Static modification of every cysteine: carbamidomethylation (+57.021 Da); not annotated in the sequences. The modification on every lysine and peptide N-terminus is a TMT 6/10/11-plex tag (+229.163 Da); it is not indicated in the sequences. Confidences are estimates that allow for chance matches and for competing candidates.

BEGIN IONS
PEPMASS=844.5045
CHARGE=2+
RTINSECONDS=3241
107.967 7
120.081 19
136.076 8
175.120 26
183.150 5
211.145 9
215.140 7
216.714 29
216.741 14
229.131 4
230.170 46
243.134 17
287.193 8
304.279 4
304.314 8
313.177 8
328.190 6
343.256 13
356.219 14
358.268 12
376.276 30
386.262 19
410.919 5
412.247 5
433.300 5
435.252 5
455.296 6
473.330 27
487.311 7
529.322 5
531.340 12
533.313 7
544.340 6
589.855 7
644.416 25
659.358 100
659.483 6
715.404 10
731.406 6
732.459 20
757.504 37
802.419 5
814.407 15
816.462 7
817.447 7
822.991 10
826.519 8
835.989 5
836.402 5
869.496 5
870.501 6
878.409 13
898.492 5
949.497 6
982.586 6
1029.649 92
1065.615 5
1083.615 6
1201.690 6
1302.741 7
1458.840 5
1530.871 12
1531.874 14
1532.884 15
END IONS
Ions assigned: y1 175.120 | y9 1029.649 | y11 1201.690 | y12 1302.741 | b1 287.193 | b2 386.262 | b3 487.311 | b5 659.358 | b7 869.496 | b8 982.586 | b9 1083.615 | y2-NH3 229.131 | b9-H2O 1065.615 | a2 358.268 | prec-NH3 2+ 835.989 | imm(F) 120.081 | intact tag 230.170
Candidate: GVTGDPLLTLFVAR
Confidence in the match: 99%
Other contenders: none
Modified residues: only the fixed ones
Theoretical neutral mass: 1686.9871 Da
Explained intensity: 42%
Backbone bonds with an ion: 8 of 13
Precursor neutral mass: 1686.994 Da
Residues whose order the peaks leave open: G4-D5, P6-L7, L10-A13

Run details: The sample derives from Rattus norvegicus. Digest: trypsin. Peptides were fragmented with HCD and the spectra were recorded on Q Exactive HF.